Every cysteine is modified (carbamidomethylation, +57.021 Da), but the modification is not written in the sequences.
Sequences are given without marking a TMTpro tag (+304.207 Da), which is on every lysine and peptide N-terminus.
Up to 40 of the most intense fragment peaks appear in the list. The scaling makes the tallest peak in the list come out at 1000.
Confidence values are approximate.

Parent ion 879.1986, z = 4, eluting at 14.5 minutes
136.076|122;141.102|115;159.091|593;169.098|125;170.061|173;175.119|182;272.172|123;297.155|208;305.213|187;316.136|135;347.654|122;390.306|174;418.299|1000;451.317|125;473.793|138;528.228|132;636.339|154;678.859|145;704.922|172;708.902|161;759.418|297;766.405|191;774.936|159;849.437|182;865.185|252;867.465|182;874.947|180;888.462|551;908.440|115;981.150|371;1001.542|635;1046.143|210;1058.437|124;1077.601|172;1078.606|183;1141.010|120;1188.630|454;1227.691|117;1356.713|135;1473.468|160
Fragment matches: 418.299 (b1); 1001.542 (b6); 159.091 (W immonium); 888.462 (b5); 1188.630 (y10); 759.418 (b4); 766.405 (y6); 305.213 (cleaved tag); 1078.606 (y9 isotope); 175.119 (y1); 849.437 (y7-H2O); 867.465 (y7); 874.947 (parent-NH3^4+); 390.306 (a1); 1077.601 (y9); 678.859 (y12^2+); 1356.713 (y12); 528.228 (int PESVD); 169.098 (int PA); 141.102 (int PA-CO)
Suggested sequence: IPEDEIWQSEPESVDVPAQ[Ammonia-loss]PITTTFLER, 40%

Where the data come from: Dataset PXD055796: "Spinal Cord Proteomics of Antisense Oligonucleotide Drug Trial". Sample source (organism): Homo sapiens. The sample: run type: fraction series; material: spinal cord tissue; extract: high-pH reversed-phase peptide fraction; fraction: 55. Protease used: trypsin. The peptide ions were fragmented by HCD; the mass spectrometer was Orbitrap Astral.